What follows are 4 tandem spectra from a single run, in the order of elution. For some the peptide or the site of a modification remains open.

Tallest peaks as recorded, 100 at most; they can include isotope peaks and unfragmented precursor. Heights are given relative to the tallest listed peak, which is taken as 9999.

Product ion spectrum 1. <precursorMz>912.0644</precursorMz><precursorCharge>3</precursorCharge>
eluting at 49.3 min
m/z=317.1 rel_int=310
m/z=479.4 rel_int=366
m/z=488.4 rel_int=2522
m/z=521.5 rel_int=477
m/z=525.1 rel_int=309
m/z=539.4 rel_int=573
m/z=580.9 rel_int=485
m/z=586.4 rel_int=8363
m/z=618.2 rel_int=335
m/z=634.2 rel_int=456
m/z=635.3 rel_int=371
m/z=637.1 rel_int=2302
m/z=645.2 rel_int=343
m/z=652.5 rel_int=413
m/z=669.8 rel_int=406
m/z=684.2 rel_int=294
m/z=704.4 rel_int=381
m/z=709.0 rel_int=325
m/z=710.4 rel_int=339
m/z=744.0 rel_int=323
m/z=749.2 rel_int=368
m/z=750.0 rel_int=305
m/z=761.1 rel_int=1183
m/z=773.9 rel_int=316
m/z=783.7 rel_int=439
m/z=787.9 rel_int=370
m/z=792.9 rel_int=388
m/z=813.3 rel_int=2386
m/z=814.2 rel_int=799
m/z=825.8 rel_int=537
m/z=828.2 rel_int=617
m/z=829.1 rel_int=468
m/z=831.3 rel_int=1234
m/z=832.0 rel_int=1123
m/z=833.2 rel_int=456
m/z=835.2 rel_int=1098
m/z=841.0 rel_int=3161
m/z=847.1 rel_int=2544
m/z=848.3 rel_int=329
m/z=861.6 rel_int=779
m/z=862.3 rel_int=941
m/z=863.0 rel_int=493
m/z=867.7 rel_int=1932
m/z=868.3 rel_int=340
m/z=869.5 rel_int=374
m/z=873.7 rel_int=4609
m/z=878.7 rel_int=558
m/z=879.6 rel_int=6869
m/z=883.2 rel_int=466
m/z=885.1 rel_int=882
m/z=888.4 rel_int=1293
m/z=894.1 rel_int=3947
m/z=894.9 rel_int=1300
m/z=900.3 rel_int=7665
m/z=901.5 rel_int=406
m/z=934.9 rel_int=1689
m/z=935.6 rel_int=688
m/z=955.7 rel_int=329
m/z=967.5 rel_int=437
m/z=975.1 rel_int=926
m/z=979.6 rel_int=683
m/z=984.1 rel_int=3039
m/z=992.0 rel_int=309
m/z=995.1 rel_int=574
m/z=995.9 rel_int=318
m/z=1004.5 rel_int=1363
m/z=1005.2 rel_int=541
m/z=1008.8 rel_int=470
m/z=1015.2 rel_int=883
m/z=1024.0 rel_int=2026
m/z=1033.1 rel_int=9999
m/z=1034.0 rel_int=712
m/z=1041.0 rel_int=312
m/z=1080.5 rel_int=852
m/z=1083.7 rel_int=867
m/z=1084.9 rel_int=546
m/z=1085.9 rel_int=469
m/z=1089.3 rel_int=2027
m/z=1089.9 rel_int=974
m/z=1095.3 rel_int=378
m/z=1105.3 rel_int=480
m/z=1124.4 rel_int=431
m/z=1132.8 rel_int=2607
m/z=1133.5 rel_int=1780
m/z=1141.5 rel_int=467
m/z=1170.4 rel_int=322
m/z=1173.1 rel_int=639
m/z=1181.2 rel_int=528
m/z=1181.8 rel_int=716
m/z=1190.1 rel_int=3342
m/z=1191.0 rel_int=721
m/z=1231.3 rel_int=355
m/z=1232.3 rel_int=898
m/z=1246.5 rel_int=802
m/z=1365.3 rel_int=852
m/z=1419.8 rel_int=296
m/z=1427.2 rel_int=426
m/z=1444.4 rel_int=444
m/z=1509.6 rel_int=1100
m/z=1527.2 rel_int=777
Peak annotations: 317.1 y3 +AAR, 684.2 y6 +HTE, 488.4 y9^2 +GSF, 586.4 y11^2 +PV, 637.1 y12^2 +T, 867.7 y16^2, 1004.5 y19^2 +GES, 1033.1 y20^2 +G, 1089.3 y21^2 +L, 1132.8 y22^2 +S, 1190.1 y23^2 +N, 1246.5 y24^2 +L, 813.3 y7-H2O, 862.3 y17-H3PO4^2, 984.1 y20-H3PO4^2, 1024.0 y20-H2O^2, 1080.5 y21-H2O^2, 652.5 b6-H2O, 710.4 b7-NH3, 900.3 b18-H2O^2 or y8-H2O, 879.6 p-H3PO4^3, 814.2 y7-H2O 13C
Possible identities:
  ELLNSLGGESS[Phospho]GGT[Phospho]TPVGSFHTEAAR, probability 25%
  ELLNSLGGESS[Phospho]GGTT[Phospho]PVGSFHTEAAR, probability 20%
  ELLNSLGGES[Phospho]SGGT[Phospho]TPVGSFHTEAAR, probability 15%
  ELLNSLGGES[Phospho]SGGTT[Phospho]PVGSFHTEAAR, probability 15%
  other, probability 25%

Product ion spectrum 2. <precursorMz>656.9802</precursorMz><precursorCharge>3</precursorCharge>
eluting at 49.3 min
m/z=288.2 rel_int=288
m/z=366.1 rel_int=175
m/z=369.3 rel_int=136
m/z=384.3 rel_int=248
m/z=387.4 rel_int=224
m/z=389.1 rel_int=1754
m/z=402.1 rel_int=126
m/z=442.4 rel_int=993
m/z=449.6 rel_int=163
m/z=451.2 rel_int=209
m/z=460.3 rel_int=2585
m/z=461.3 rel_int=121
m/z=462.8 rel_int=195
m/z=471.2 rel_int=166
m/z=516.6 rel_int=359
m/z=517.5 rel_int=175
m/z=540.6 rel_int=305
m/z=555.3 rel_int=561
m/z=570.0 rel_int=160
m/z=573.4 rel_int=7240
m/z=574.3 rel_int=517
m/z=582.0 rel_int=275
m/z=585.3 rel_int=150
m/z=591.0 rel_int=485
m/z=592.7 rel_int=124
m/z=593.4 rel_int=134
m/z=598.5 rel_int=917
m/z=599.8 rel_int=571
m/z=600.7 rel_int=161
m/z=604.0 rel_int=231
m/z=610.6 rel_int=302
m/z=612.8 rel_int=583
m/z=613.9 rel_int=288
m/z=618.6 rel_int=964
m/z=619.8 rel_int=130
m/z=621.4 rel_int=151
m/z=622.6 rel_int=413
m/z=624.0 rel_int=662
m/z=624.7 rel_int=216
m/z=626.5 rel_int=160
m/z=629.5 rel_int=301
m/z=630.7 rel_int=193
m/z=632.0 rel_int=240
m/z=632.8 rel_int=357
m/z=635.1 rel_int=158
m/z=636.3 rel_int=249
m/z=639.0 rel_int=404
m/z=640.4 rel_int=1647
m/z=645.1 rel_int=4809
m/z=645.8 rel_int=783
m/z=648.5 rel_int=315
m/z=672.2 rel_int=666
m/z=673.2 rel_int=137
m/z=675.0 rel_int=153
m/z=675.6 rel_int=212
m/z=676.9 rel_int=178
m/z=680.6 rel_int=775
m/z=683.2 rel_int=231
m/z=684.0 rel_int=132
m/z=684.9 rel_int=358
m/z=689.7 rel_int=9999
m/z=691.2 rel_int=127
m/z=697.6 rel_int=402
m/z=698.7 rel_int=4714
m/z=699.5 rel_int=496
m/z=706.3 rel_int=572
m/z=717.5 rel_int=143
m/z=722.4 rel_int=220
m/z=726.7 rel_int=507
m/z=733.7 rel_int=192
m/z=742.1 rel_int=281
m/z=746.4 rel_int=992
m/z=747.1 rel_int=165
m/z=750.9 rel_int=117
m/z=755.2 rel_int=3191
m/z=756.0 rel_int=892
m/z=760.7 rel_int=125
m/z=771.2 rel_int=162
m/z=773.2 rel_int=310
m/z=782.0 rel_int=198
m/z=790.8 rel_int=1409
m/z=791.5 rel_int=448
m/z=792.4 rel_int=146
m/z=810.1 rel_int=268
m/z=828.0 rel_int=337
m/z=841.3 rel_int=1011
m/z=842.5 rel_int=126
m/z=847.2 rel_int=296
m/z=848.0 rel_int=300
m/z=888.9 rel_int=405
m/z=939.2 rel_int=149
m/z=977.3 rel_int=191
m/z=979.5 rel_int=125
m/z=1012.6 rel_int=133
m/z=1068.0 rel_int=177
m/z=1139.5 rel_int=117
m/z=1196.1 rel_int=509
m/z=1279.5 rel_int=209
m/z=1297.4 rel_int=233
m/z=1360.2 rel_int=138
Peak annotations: 288.2 y2 +LR, 389.1 y3 +T, 460.3 y4 +A, 573.4 y5 +L, 672.2 y6 +V, 451.2 y8^2 +QT, 599.8 y11^2 +PAE, 683.2 y12^2 +S[Phospho], 726.7 y13^2 +S, 828.0 y15^2 +SD, 604.0 b7, 598.5 b12^2, 1297.4 b13 +T, 698.7 b14^2 +V, 755.2 b15^2 +L, 790.8 b16^2 +A, 555.3 y5-H2O, 640.4 b13-H2O^2, 689.7 b14-H2O^2, 706.3 b15-H3PO4^2, 746.4 b15-H2O^2, 442.4 y8-H2O^2 or y4-H2O, 841.3 b17^2 or b10-H3PO4, 461.3 y4 13C, 574.3 y5 13C
Possible identities:
  ASVGSDSS[Phospho]PAEQTVLATLR, probability 90%
  ASVGSDS[Phospho]SPAEQTVLATLR, probability 5%

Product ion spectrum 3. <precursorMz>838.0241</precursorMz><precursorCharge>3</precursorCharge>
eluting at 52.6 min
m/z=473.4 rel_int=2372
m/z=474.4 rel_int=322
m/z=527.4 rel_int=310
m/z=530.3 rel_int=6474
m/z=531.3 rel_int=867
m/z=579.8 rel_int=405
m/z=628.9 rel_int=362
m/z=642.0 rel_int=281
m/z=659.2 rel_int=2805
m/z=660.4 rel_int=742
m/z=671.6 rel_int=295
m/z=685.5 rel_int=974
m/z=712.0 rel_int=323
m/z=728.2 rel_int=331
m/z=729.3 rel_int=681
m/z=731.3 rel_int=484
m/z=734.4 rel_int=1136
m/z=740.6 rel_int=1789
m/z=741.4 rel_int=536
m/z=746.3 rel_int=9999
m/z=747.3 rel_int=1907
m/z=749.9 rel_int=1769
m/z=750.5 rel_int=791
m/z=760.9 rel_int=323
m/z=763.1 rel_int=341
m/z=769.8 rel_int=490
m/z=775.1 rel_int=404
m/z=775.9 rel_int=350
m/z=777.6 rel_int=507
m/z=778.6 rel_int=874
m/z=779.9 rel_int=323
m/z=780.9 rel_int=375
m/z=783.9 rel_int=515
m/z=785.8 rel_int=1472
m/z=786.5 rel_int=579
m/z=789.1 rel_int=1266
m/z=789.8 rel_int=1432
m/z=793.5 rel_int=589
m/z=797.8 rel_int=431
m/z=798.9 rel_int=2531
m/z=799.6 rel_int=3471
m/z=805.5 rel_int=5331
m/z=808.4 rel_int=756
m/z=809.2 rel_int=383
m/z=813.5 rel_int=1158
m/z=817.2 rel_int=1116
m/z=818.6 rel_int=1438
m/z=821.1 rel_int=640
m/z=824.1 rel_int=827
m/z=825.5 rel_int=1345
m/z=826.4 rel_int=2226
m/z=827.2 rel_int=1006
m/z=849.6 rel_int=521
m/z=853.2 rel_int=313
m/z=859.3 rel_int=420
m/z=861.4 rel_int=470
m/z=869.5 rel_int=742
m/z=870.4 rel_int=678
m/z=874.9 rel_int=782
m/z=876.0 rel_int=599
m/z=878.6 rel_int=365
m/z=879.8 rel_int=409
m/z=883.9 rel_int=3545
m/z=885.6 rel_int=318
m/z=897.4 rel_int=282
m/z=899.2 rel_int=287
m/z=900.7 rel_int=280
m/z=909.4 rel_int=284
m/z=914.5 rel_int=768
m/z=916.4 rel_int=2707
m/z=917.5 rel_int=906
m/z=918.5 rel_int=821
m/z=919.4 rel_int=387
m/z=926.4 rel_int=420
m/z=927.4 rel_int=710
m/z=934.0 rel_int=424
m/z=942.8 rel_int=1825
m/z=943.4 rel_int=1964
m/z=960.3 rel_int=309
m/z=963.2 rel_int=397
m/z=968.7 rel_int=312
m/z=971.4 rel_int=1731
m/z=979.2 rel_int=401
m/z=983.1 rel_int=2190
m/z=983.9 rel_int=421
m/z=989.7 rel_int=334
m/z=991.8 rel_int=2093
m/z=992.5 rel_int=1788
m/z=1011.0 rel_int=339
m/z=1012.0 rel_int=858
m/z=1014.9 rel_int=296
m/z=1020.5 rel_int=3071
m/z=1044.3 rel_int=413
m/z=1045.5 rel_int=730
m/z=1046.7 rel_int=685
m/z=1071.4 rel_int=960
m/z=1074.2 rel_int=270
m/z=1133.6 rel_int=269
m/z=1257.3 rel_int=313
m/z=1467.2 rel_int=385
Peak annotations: 530.3 y5, 659.2 y6 +E, 746.3 y7 +S, 859.3 y8 +I, 916.4 y9 +G, 1045.5 y10 +E, 579.8 y11^2 +L, 734.4 b11^2, 798.9 b12^2 +E, 883.9 b14^2 +GI, 927.4 b15^2 +S, 991.8 b16^2 +E, 1020.5 b17^2 +G, 628.9 b10-H3PO4^2, 749.9 b12-H3PO4^2, 789.8 b12-H2O^2, 778.6 b13-H3PO4^2, 942.8 b16-H3PO4^2, 971.4 b17-H3PO4^2, 685.5 b11-H3PO4^2 or y13-H2O^2, 805.5 p-H3PO4^3, 531.3 y5 13C, 660.4 y6 13C, 747.3 y7 13C, 917.5 y9 13C
Possible identities:
  T[Phospho]LRFS[Phospho]LC[Carbamidomethyl]SDNLEGISEGPSNR, probability 60%
  TLRFS[Phospho]LC[Carbamidomethyl]S[Phospho]DNLEGISEGPSNR, probability 20%
  T[Phospho]LRFSLC[Carbamidomethyl]S[Phospho]DNLEGISEGPSNR, probability 5%

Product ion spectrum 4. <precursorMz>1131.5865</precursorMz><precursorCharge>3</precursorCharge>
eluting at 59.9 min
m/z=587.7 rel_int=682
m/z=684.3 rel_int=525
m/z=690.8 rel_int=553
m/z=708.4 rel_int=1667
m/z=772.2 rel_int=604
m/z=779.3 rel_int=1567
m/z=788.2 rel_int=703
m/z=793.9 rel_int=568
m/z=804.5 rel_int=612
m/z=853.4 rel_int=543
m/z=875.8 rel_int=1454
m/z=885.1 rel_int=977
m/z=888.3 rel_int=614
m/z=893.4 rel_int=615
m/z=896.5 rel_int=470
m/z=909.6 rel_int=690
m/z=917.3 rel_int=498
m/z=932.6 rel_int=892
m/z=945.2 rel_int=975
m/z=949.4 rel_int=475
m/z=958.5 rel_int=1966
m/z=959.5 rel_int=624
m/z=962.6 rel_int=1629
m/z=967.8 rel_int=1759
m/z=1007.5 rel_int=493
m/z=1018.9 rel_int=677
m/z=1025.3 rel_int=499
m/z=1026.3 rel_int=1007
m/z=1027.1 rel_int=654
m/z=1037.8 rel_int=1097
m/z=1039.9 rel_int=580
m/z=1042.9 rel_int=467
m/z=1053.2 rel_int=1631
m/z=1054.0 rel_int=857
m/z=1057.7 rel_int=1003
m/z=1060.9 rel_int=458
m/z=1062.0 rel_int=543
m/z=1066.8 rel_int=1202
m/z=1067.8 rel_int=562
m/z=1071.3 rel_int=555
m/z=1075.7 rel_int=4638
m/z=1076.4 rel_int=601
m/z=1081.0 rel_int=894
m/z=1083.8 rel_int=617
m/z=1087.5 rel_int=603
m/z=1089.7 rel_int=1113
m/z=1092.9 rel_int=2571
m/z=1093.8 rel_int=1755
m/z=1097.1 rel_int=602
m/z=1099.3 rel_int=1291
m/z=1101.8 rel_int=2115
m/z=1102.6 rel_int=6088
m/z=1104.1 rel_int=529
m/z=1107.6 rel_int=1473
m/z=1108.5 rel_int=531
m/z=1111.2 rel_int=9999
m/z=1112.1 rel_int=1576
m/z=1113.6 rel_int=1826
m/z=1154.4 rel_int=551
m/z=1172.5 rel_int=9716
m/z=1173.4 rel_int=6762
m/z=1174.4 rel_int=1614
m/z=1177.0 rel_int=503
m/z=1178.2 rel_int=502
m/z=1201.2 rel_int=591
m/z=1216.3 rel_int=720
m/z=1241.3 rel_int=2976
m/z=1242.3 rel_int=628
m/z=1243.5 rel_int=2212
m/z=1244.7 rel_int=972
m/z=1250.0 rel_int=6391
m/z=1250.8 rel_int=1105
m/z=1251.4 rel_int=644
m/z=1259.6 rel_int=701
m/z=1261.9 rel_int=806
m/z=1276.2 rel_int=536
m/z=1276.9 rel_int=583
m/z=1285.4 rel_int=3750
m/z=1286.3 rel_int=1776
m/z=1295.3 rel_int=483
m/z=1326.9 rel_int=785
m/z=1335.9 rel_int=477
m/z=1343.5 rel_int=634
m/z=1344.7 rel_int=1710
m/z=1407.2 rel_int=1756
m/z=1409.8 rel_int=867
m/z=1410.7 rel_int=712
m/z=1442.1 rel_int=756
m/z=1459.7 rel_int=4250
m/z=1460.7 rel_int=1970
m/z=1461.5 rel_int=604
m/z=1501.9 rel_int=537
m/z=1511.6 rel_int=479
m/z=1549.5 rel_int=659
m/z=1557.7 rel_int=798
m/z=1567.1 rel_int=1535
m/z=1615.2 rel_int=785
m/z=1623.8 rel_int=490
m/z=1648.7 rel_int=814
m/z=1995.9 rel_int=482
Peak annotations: 962.6 y9, 1172.5 y11 +PL, 1243.5 y12 +A, 1344.7 y13 +T, 1459.7 y14 +D, 1037.8 y20^2, 1201.2 y23^2 +KPT, 1250.0 y24^2 +P, 1285.4 y25^2 +A, 967.8 b18^2, 1111.2 b21^2 +DTA, 1216.3 b23^2 +PL, 1259.6 b24^2 +S, 1567.1 b30^2, 1623.8 b31^2 +N, 958.5 b18-H2O^2, 1026.3 b20-H3PO4^2, 1062.0 b21-H3PO4^2, 1075.7 b20^2 or y10, 1099.3 p-H3PO4^3, 1173.4 y11 13C, 1244.7 y12 13C, 1460.7 y14 13C
Possible identities:
  S[Phospho]TSLLELAPKPTSSINTIDTAPLSSVDSLINK, probability 70%
  STS[Phospho]LLELAPKPTSSINTIDTAPLSSVDSLINK, probability 20%
  ST[Phospho]SLLELAPKPTSSINTIDTAPLSSVDSLINK, probability 5%

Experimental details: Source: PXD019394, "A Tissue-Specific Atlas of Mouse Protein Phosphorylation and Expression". Origin (species): Mus musculus. Tissue protein extracts separated by SDS-PAGE (65 µg), gel slices digested in-gel with trypsin; phosphopeptides enriched by SCX fractionation and IMAC; LC-MS/MS on LTQ-Velos-Orbitrap. Conditions of this sample: run type: fraction series; material: testis; extract: phosphopeptides, SCX-IMAC enrichment; fraction: 5. Enzyme used for proteolysis: trypsin. Note that fragmentation was by CID. MS2 resolution: low (0.5 m/z tolerance).